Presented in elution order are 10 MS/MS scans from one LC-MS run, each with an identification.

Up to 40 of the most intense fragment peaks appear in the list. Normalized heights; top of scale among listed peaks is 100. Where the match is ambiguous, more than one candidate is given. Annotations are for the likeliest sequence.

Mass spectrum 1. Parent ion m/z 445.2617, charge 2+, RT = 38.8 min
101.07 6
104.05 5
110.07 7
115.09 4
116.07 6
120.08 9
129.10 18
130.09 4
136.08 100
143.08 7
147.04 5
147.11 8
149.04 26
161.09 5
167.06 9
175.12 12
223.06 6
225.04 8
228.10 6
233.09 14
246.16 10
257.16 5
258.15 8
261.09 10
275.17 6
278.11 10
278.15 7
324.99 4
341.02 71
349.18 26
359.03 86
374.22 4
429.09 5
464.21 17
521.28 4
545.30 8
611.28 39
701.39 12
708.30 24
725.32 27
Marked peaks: 147.11 y1, 278.15 y2, 521.28 y4, 374.22 y6^2, 143.08 b2, 129.10 y1-18, 130.09 y1-17, 115.09 a2, 104.05 imm M
Best hit: AALIKDMK
Probability correct: 0.90
Other candidates: nothing close
Formula: C39H72N10O11S
Error: -1.6 ppm
Bond coverage: 4 of 7
Protein's organism: Mus musculus
Residues the ladder does not order: K5-D6
Another precursor seems to contribute: YNFDSSR [z=2] - 175.12 y1, 278.11 b2, 349.18 y3, 464.21 y4, 611.28 y5, 725.32 y6

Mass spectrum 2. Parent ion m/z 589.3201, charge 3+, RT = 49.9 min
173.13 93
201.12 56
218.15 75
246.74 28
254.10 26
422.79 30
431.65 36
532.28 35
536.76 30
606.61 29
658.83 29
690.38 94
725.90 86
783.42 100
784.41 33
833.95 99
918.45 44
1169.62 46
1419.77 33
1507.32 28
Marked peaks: 218.15 y2, 1169.62 y10, 690.38 y12^2, 725.90 y13^2, 783.42 y14^2, 833.95 y15^2, 201.12 b2, 918.45 b9-18, 173.13 a2
Best hit: VTDAPIHTTRDELVAK
Probability correct: 0.90
Other candidates: nothing close
Formula: C76H128N22O26
Error: +0.8 ppm
Bond coverage: 6 of 15
Protein's organism: Mus musculus
Residues the ladder does not order: P5-I6, H7-V14, A15-K16

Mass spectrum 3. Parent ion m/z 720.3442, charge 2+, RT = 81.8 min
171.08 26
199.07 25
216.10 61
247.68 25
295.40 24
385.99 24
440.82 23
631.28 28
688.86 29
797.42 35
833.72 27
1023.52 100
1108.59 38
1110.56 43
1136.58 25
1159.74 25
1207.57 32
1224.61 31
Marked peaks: 797.42 y6, 1023.52 y8, 1110.56 y9, 1224.61 y10, 216.10 b2, 1207.57 y10-17, 199.07 b2-17
Best hit: NTNSPEFEQVFK
Probability correct: 0.90
Other candidates: nothing close
Formula: C64H94N16O22
Error: +0.7 ppm
Bond coverage: 4 of 11
Protein's organism: Mus musculus
Residues the ladder does not order: N1-T2, P5-E6, F7-K12

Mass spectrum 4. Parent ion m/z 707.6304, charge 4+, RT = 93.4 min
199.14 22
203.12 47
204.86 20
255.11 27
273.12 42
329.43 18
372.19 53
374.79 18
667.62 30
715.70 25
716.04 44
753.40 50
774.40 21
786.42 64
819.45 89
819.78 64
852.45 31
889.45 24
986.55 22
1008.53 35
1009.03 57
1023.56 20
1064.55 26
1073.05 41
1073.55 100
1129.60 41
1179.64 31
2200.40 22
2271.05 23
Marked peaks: 1008.53 y17^2, 1073.05 y18^2, 715.70 y18^3, 1129.60 y19^2, 786.42 y20^3, 819.45 y21^3, 273.12 b3, 372.19 b4, 1064.55 y18-17^2, 255.11 b3-18, 199.14 VV internal, 716.04 y18^3+i, 1009.03 y17^2+i, 1073.55 y18^2+i
Best hit: GSQVVVIEMELRKDEQSSELRPAVK
Probability correct: 0.90
Other candidates: nothing close
Formula: C120H207N35O41S
Error: +0.5 ppm
Bond coverage: 6 of 24
Protein's organism: Mus musculus
Residues the ladder does not order: G1-Q3, M9-K25

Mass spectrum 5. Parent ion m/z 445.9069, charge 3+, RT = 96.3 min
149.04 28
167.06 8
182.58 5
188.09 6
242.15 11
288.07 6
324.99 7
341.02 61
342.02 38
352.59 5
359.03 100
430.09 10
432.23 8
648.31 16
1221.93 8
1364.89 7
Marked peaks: 432.23 y3, 648.31 y5, 242.15 b2
Best hit: LQYAVISEAWR
Probability correct: 0.90
Other candidates: nothing close
Formula: C62H94N16O17
Error: +0.4 ppm
Bond coverage: 3 of 10
Protein's organism: Mus musculus
Residues the ladder does not order: L1-Q2, Y3-I6, S7-E8, A9-R11

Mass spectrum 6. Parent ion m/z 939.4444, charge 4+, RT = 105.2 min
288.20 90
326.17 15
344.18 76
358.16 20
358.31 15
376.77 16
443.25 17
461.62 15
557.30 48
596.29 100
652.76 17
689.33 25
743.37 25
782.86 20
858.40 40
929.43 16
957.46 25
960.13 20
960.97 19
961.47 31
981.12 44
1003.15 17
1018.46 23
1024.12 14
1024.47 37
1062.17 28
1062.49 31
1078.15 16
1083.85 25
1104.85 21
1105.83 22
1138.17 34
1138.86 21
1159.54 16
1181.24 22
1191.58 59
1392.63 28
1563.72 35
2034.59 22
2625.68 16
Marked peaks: 288.20 y2, 557.30 y5, 743.37 y7, 858.40 y8, 957.46 y9, 1191.58 y11, 596.29 y11^2, 689.33 y13^2, 1563.72 y15, 960.97 y18^2, 981.12 y27^3, 1104.85 y30^3, 344.18 b3, 443.25 b4, 326.17 b3-18, 358.16 EVE internal, 961.47 y18^2+i
Best hit: TLEVEIEPGVRDGM[+15.9949]EYPFIGEGEPHVDGEPGDLR
Probability correct: 0.90
Other candidates: nothing close
Formula: C163H248N42O58S
Error: +0.4 ppm
Bond coverage: 12 of 33
Protein's organism: Mus musculus
Residues the ladder does not order: T1-E3, E5-E7, P8-Y16, P17-I19, G20-E21, G22-E23, P24-H25, G28-E29, P30-D32, L33-R34

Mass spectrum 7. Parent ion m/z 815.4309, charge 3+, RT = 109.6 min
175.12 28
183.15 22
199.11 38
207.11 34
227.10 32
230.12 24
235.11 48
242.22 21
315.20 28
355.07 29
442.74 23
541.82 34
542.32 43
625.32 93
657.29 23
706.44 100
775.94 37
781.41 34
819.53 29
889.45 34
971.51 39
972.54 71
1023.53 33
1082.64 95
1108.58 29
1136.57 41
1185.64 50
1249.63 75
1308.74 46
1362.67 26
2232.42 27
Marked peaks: 175.12 y1, 1082.64 y9, 541.82 y9^2, 1308.74 y11, 1108.58 y19^2, 1136.57 b10, 1362.67 b12, 971.51 b17^2, 542.32 y9^2+i
Best hit: LDRDLSTSTFPEPQLLQSIQR
Probability correct: 0.90
Other candidates: nothing close
Formula: C106H174N30O36
Error: +0.1 ppm
Bond coverage: 5 of 20
Residues the ladder does not order: L1-D2, R3-F10, P11-E12, P13-Q17, S18-Q20

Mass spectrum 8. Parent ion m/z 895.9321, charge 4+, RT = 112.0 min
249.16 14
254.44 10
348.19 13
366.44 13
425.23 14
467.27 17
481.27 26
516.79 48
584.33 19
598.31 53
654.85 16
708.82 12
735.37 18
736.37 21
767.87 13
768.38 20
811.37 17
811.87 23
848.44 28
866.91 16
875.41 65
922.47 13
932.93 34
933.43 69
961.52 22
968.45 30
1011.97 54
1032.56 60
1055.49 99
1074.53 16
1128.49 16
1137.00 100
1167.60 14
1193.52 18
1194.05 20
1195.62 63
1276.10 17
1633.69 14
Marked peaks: 1074.53 y9, 767.87 y13^2, 811.37 y14^2, 875.41 y15^2, 932.93 y16^2, 968.45 y17^2, 1011.97 y18^2, 1055.49 y19^2, 1137.00 y20^2, 735.37 b6, 848.44 b7, 961.52 b8, 481.27 b8^2, 1032.56 b9, 516.79 b9^2, 1195.62 b10, 598.31 b10^2, 654.85 b11^2, 866.91 y15-17^2, 1128.49 y20-17^2, 348.19 LAY internal, 811.87 y14^2+i, 933.43 y16^2+i
Best hit: AFIHHELLAYLYSSADQSSLMEESAEQAQRR
Probability correct: 0.90
Other candidates: nothing close
Formula: C155H238N44O52S
Error: -1.7 ppm
Bond coverage: 14 of 30
Protein's organism: Mus musculus
Residues the ladder does not order: A1-E6, S19-E22, E23-R31

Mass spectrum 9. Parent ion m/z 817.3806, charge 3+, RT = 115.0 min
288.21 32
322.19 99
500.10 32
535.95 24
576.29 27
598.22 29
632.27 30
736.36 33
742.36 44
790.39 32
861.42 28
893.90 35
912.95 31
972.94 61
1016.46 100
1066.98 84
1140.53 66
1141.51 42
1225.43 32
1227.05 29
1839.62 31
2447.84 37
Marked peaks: 322.19 y2, 742.36 y6, 893.90 y14^2, 972.94 y16^2, 1016.46 y17^2, 1066.98 y18^2, 1140.53 y19^2
Best hit: GIFTSGTWEERSDEISFADFR
Probability correct: 0.90
Other candidates: nothing close
Formula: C109H156N28O37
Error: +0.6 ppm
Bond coverage: 7 of 20
Protein's organism: Mus musculus
Residues the ladder does not order: G1-I2, G6-T7, W8-I15, S16-D19, F20-R21

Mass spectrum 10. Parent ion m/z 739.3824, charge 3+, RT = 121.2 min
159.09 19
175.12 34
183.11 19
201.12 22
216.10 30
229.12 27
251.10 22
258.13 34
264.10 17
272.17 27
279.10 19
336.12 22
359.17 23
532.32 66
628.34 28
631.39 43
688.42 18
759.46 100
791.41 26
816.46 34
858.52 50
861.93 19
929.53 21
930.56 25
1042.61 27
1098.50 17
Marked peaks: 175.12 y1, 272.17 y2, 532.32 y4, 631.39 y5, 759.46 y6, 858.52 y7, 258.13 b2, 359.17 b3, 216.10 TN internal, 159.09 imm W
Best hit: AWTNPETLTESQVQVFLPR
Probability correct: 0.90
Other candidates: nothing close
Formula: C100H154N26O31
Error: -0.9 ppm
Bond coverage: 8 of 18
Protein's organism: Mus musculus
Residues the ladder does not order: A1-W2, N4-Q12, F16-L17

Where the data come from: Taxon: Mus musculus. The protease used was trypsin. Spectra were recorded on Orbitrap Exploris 480 using HCD fragmentation.